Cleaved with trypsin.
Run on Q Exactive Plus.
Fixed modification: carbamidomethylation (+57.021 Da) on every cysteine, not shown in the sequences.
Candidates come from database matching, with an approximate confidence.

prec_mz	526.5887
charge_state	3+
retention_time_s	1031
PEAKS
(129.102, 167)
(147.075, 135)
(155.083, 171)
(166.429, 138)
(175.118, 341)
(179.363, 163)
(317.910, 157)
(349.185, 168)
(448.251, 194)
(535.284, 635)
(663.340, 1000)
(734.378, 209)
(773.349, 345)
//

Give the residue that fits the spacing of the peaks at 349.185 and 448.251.
The spacing comes out at 99.066. That corresponds to valine (V), residue mass 99.068.

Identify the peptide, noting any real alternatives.
TREEQEAAGASVSSR
Posterior probability: 99%
Next best: n/a

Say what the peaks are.
y1 at 175.118 | y3 at 349.185 | y4 at 448.251 | y5 at 535.284 | y7 at 663.340 | y8 at 734.378 | b6 at 773.349

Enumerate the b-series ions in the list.
b6.